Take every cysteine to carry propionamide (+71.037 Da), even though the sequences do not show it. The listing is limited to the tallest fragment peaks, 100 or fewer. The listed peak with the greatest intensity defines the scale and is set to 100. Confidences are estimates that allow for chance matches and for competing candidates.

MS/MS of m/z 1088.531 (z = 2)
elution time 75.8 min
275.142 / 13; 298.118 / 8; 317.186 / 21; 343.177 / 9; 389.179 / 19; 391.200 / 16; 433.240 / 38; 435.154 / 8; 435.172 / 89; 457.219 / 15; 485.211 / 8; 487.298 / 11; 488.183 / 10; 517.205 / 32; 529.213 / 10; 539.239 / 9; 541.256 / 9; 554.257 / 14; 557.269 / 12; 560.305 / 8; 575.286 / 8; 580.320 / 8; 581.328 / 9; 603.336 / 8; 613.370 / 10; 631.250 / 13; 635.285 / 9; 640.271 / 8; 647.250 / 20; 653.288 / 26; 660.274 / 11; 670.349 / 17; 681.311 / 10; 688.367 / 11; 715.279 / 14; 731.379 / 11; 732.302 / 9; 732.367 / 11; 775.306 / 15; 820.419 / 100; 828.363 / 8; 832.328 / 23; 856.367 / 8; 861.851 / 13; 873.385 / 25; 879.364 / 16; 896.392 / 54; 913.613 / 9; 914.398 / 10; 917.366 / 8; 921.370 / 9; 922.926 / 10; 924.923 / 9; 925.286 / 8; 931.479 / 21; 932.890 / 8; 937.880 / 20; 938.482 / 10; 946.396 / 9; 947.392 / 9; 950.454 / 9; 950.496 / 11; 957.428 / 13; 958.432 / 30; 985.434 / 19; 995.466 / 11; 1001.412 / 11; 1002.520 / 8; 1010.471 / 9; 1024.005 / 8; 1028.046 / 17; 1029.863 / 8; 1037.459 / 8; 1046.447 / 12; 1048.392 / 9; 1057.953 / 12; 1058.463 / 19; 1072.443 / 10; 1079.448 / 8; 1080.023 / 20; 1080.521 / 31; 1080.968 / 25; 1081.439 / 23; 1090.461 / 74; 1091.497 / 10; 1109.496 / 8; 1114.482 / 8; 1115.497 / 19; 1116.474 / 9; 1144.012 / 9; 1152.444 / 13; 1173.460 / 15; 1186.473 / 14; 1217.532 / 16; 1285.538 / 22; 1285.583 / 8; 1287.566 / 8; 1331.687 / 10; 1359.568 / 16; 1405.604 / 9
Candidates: {"WNTDNTLGTEITVEDQLAR": 0.90}
Modifications: none; Formula: C92H146N26O35; Matched intensity: 14%; Backbone bonds with an ion: 8 of 18; Protein's organism: Homo sapiens
Fragment annotation: 487.30 -> y4 | 517.21 -> b4 | 631.25 -> b5 | 715.28 -> b6-NH3 | 731.38 -> y6 | 732.30 -> b6 | 828.36 -> b7-NH3 | 931.48 -> y8 | 938.48 -> y17++ | 985.43 -> b9-H2O | 1080.02 -> prec-NH3++ | 1080.52 -> prec-NH3++ iso1 | 1114.48 -> b10-H2O | 1331.69 -> y12

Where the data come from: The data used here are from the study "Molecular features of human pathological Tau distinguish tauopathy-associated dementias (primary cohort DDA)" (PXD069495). Sampled organism(s): Homo sapiens. Sample conditions: material: cerebral cortex; clinical group: Alzheimer disease; extract: sarkosyl-insoluble fraction. Cleaved with trypsin. Spectrometer: timsTOF Pro.